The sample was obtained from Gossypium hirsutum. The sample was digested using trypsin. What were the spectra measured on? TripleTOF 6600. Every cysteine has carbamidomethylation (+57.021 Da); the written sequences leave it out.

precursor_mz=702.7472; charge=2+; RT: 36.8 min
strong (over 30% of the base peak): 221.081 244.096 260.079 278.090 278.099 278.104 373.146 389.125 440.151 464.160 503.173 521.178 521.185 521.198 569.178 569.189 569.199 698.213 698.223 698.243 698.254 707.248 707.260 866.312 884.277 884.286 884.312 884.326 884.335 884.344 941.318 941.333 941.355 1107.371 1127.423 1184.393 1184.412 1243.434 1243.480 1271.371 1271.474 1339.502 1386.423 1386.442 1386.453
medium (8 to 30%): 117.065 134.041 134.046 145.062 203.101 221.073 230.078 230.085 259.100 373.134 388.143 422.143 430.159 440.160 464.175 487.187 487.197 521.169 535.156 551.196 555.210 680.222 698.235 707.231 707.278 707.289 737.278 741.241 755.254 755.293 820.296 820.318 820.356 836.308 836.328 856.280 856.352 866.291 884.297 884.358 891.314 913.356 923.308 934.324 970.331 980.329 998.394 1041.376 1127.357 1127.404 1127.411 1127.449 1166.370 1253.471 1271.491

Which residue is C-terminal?
That is aspartate (D).

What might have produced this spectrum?
1. YM(ox)EEEWGGEGSD, confident

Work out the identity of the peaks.
- y1, 134.046
- y2, 221.073
- y3, 278.099
- y4-18, 389.125
- b3-18, 422.143
- b3, 440.151
- y5, 464.160
- y6-18, 503.173
- y6, 521.185
- b4, 569.189
- b5-18, 680.222
- b5, 698.235
- y7, 707.260
- b6-64, 820.318
- y8, 836.308
- b6-18, 866.312
- b6, 884.312
- b7-18, 923.308
- b7, 941.333
- b8-18, 980.329
- b9, 1127.404
- b10, 1184.412
- b11, 1271.474

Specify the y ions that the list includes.
y1, y2, y3, y5, y6, y7 and y8.

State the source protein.
2S albumin storage protein (Mat5-D, Q39787), residues 52 to 63.

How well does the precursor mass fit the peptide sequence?
The calculated m/z comes out at 702.7484, for an error of -1.8 ppm.

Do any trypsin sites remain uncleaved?
Count: 0.